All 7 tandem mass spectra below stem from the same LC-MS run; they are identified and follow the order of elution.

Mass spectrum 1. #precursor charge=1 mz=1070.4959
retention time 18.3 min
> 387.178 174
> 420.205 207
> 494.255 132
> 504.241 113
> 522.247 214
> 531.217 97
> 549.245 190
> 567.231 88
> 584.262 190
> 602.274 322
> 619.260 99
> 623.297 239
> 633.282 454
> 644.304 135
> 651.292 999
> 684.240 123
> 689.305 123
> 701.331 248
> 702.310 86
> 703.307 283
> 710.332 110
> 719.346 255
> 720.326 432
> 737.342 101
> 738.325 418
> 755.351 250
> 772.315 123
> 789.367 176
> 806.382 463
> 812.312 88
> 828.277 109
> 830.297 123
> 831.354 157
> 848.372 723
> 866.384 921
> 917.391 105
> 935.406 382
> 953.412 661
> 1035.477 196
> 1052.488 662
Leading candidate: TYSGLESQSV
Conf.: 0.99
Close rivals: none close
Fragment ions:
651.292 b6
866.384 b8
848.372 b8-H2O
1052.488 precursor-H2O
953.412 b9
806.382 y8
633.282 b6-H2O
738.325 b7
935.406 b9-H2O
719.346 y7
701.331 y7-H2O
623.297 a6
522.247 b5
420.205 y4
549.245 y5
387.178 int(SGLE)
494.255 a5
504.241 b5-H2O
710.332 a7

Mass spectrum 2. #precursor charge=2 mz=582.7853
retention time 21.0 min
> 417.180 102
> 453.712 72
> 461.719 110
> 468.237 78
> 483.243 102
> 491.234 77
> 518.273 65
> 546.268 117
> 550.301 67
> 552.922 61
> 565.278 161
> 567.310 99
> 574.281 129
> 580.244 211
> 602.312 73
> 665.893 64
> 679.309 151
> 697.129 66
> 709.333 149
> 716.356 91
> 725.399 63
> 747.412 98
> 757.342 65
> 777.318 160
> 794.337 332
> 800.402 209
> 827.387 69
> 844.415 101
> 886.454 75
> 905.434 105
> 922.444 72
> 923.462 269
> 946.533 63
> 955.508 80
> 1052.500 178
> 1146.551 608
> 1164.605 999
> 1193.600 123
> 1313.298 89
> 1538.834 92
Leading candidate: ELKDVYNHF
Conf.: 0.99
Close rivals: none close
Fragment ions:
794.337 y6
580.244 y4
777.318 y6-NH3
679.309 y5
574.281 precursor-NH3^2
461.719 y7^2
417.180 y3
844.415 b7-H2O
567.310 b5-H2O
468.237 b4-H2O
491.234 b8-H2O^2
922.444 y7

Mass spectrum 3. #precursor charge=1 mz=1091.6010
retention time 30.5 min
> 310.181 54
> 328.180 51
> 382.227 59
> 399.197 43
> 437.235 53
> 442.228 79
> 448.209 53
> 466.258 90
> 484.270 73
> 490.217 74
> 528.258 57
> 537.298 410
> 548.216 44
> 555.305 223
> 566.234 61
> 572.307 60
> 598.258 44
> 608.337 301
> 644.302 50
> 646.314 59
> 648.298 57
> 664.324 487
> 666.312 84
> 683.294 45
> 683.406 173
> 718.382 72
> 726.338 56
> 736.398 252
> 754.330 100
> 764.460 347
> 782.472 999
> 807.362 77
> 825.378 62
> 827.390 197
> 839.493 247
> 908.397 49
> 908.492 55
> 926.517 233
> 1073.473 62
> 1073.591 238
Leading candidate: ELIQAKVGSF
Conf.: 0.99
Close rivals: none close
Fragment ions:
782.472 b7
537.298 y5
764.460 b7-H2O
608.337 y6
736.398 y7
839.493 b8
1073.591 precursor-H2O
926.517 b9
555.305 b5
683.406 b6
484.270 b4
718.382 y7-H2O
Further peaks fit a co-eluting peptide: YTYPTGAATF (1+), giving y7 664.324, b6 683.294, b7 754.330, b8 825.378, y8 827.390

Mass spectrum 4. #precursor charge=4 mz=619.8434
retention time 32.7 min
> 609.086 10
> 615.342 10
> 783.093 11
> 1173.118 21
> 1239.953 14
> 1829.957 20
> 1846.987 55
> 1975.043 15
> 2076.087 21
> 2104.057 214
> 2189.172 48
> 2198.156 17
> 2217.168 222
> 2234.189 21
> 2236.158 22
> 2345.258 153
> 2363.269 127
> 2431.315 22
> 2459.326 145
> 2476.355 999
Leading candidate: TYVTPRRPFEKSRLDQELKL
Conf.: 0.90
Close rivals: none close
Fragment ions:
2476.355 precursor
2217.168 b18
2104.057 b17
2345.258 b19
1846.987 b15
2189.172 a18
2076.087 a17
1173.118 b19^2
1829.957 b15-NH3
1975.043 b16

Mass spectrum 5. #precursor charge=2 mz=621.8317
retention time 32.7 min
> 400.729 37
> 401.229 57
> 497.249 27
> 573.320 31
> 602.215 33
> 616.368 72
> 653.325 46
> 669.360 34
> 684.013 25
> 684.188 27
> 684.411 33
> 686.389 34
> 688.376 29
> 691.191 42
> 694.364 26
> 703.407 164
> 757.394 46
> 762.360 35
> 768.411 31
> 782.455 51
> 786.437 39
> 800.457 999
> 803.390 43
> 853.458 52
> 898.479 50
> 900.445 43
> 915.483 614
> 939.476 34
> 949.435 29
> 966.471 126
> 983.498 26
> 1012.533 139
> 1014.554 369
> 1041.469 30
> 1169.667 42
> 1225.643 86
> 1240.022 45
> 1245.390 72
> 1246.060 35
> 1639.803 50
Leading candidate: DIVDPSNTLLR
Conf.: 0.99
Close rivals: none close
Fragment ions:
800.457 y7
915.483 y8
1014.554 y9
703.407 y6
616.368 y5
782.455 y7-H2O
400.729 y7^2
686.389 y6-NH3

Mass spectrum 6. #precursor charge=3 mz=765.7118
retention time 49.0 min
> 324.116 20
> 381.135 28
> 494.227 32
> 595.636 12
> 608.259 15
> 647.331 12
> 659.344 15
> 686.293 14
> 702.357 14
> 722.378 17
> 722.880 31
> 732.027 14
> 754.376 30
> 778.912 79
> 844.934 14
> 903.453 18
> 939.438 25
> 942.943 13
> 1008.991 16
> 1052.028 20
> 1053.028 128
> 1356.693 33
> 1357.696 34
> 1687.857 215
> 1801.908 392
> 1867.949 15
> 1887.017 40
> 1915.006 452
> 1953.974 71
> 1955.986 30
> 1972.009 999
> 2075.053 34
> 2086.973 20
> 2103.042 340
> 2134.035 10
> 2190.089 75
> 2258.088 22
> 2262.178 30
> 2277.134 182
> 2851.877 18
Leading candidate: SLGRMNQGTARLASLMNLGMSS
Conf.: 0.90
Close rivals: none close
Fragment ions:
1972.009 b19
1915.006 b18
1801.908 b17
2103.042 b20
1687.857 b16
778.912 b15^2
2190.089 b21
1953.974 b19-H2O
1887.017 a18
1357.696 b13 M+1
2075.053 a20
1356.693 b13
494.227 y5
381.135 y4
939.438 y9
324.116 y3
1052.028 b20^2
722.378 b14^2
659.344 b6
608.259 y6

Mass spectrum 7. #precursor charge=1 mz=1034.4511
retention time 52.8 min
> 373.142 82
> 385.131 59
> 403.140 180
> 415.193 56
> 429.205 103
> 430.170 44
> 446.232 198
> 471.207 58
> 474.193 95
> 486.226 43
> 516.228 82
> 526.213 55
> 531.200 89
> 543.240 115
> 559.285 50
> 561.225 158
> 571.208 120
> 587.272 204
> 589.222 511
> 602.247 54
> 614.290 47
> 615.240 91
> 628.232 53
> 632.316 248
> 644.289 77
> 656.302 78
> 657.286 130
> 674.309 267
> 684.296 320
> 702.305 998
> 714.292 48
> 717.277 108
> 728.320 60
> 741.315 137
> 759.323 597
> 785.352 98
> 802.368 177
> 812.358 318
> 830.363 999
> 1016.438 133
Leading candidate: DTGEWLGAW
Conf.: 0.99
Close rivals: none close
Fragment ions:
830.363 b8
702.305 b6
759.323 b7
589.222 b5
684.296 b6-H2O
812.358 b8-H2O
674.309 a6
632.316 y5
446.232 y4
403.140 b4
802.368 a8
561.225 a5
741.315 b7-H2O
1016.438 precursor-H2O
571.208 b5-H2O
429.205 int(EWL)
474.193 int(TGEW)
373.142 int(GEW)
385.131 b4-H2O
486.226 int(GEWL)

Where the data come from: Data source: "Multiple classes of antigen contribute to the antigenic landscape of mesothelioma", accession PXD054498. The sample was taken from Homo sapiens. Sample details: material: pleural effusion cells; clinical group: epithelioid malignant pleural mesothelioma; extract: HLA class I peptides (W6/32 immunoprecipitation). Peptides analyzed as is, no protease digest. Instrument of acquisition: Bruker Daltonics timsTOF series.